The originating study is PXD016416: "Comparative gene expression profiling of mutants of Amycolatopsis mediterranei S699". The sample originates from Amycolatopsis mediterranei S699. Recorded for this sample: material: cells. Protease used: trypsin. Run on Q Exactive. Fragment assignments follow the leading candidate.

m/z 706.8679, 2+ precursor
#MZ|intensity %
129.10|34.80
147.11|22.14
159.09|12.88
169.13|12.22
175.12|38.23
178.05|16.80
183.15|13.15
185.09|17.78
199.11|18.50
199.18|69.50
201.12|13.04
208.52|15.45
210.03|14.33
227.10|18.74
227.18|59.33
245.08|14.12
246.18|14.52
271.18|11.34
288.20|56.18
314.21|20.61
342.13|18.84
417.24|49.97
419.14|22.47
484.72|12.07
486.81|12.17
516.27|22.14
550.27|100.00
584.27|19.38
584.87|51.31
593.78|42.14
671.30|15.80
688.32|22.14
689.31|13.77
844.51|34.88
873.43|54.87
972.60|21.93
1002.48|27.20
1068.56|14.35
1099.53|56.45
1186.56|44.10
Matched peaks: y5 = 516.27; y9 = 873.43; y10 +E = 1002.48; y11 +P = 1099.53; y11++ = 550.27; y12 +S = 1186.56; y12++ = 593.78; b2 +IL = 227.18; b3 +S = 314.21; a2 = 199.18; internal SP = 185.09; internal PT = 199.11; internal LS = 201.12; internal PE = 227.10; internal PEGGDK = 584.27
Sequence: ILSPEGGDKPTGEL
Assignment confidence: 90%
Mods: none
Mass error: +1.3 ppm
Matched intensity: 51%
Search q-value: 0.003
Precursor neutral mass: 1411.721 Da
Order taken from the database: G6-K9, P10-L14